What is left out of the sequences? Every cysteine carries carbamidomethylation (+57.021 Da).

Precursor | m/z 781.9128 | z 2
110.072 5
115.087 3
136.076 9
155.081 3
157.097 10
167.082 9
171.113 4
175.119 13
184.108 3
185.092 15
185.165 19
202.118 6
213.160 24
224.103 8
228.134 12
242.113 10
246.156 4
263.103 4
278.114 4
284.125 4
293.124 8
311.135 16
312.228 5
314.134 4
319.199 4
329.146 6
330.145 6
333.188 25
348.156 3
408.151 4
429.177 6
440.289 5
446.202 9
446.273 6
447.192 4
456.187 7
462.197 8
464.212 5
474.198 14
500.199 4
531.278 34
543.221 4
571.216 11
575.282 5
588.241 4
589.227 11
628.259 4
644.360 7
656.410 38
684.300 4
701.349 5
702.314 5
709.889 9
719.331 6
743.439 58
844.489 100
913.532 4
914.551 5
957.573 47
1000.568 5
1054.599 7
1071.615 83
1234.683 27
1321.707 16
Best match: SGPSYNLTSPLISAR
Estimated probability: 99%
PTMs: none
Monoisotopic mass: 1561.8100 Da
Error: +0.7 ppm
Share of listed intensity explained: 73%
Bonds covered: 12 of 14
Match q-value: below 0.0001
Organism: Frankia alni
Measured neutral mass: 1561.811 Da
Residues whose order the peaks leave open: S1-G2, P10-L11
Assigned peaks: y1 (175.12); y2 (246.16); y3 (333.19); y4 (446.27); y6 (656.41); y7 (743.44); y8 (844.49); y9 (957.57); y10 (1071.62); y11 (1234.68); y12 (1321.71); y13^2 (709.89); b3 (242.11); b4 (329.15); b7 (719.33); y10-NH3 (1054.60); b3-H2O (224.10); b4-H2O (311.14); b5-H2O (474.20); b6-H2O (588.24); b6-NH3 (589.23); b7-NH3 (702.31); GP internal (155.08); PS-CO internal (157.10); PS-H2O internal (167.08); PS internal (185.09); NL internal (228.13); YN internal (278.11); PSY-H2O internal (330.15); PSY internal (348.16); PSYN internal (462.20); PSYNL internal (575.28); Y immonium (136.08)
Likely co-fragmented peptide: IVVQPSDAEQTTASGIVIPDTAK (3+), giving b2 (213.16); b3 (312.23); y3 (319.20); b4 (440.29); y5 (531.28); y6 (644.36); y9 (913.53); y10 (1000.57)

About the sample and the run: The biological material was derived from Frankia alni ACN14a. Recorded for this sample: strain: ACN14a. Peptides were produced with trypsin as the protease. Which instrument? Q Exactive.